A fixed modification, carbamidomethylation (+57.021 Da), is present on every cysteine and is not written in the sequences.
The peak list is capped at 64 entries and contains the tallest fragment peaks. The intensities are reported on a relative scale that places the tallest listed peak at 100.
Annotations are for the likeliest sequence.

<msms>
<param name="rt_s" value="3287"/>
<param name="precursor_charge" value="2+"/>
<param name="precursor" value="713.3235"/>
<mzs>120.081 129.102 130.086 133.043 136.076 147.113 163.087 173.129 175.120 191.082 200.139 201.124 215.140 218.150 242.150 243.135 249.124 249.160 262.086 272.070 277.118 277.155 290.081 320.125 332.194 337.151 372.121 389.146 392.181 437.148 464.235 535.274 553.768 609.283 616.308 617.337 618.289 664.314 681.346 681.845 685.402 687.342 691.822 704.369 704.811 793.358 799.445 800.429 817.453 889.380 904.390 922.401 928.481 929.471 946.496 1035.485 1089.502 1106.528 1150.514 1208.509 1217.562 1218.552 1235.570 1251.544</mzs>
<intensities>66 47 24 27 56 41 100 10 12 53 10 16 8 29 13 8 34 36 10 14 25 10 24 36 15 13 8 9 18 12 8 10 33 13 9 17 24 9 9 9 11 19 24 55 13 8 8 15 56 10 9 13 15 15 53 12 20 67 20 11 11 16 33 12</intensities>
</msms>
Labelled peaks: y1 +K = 147.113; y2 +A = 218.150; y3 +N = 332.194; y5 +RE = 617.337; y6 +S = 704.369; y7 +L = 817.453; y8 +E = 946.496; y9 +C = 1106.528; y9++ = 553.768; y10 +E = 1235.570; y10++ = 618.289; b1 +(carb)-F = 191.082; b2 +E = 320.125; b9 = 1208.509; y1-H2O = 129.102; y1-NH3 = 130.086; y2-H2O = 200.139; y2-NH3 = 201.124; y6-NH3 = 687.342; y7-H2O = 799.445; y7-NH3 = 800.429; y8-H2O = 928.481; y8-NH3 = 929.471; y9-NH3 = 1089.502; y10-H2O = 1217.562; y10-NH3 = 1218.552; y10-H2O++ = 609.283; a1 = 163.087; p-NH3++ = 704.811; EL-CO internal = 215.140; EL internal = 243.135; EC-CO internal = 262.086; EC-H2O internal = 272.070; EC internal = 290.081; Imm-F = 120.081; Imm-C(cam) = 133.043
ID: (carb)-FECELSRENAK
Confidence in the match: 0.99
Molecular formula: C58H92N18O22S
Precursor error: -2.1 ppm
Share of listed intensity explained: 70%
Backbone bonds with an ion: 9 of 10
Precursor neutral mass: 1424.632 Da
Stretches of unproven order: R7-E8

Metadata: The biological material was derived from Homo sapiens. Sample details: clinical group: histologically normal; time: fetal; material: heart; extract: basic reversed-phase peptide fractionation; method: basic reversed-phase fractionation, LTQ Orbitrap Elite; fraction: 04. Proteins were proteolysed with trypsin. Peptide fragmentation: HCD.